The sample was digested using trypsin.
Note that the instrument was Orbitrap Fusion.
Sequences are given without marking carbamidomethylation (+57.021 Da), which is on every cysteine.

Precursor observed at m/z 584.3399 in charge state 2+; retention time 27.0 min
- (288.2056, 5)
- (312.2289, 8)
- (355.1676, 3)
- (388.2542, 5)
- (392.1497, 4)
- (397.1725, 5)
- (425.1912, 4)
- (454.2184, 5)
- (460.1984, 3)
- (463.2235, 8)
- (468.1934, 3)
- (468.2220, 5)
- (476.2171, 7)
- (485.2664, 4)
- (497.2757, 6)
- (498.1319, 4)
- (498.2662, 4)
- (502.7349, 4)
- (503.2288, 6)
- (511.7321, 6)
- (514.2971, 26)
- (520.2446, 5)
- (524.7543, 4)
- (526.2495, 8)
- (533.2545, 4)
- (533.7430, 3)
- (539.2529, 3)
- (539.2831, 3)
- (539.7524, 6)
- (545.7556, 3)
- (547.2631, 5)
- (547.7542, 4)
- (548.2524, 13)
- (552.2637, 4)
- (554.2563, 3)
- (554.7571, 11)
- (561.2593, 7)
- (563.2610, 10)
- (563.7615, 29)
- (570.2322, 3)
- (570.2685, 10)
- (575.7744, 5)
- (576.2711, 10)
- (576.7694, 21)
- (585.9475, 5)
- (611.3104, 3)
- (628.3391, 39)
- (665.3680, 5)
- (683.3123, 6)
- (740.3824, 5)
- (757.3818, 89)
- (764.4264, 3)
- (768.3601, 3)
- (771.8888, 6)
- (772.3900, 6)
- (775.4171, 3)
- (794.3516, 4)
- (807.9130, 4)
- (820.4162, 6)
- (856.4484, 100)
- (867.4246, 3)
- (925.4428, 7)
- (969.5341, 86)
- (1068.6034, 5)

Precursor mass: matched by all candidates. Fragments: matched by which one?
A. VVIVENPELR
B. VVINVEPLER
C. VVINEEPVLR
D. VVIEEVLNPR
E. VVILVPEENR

The peptide is VVIVENPELR (A). Matched ions (b and y): 9 for A, 6 for B, 6 for C, 5 for D and 5 for E.

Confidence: near certain
Annotation:
m/z 288.2056: y2
m/z 312.2289: b3
m/z 485.2664: y8^2
m/z 497.2757: y4-NH3
m/z 514.2971: y4
m/z 611.3104: y5-NH3
m/z 628.3391: y5
m/z 757.3818: y6
m/z 856.4484: y7
m/z 969.5341: y8
m/z 1068.6034: y9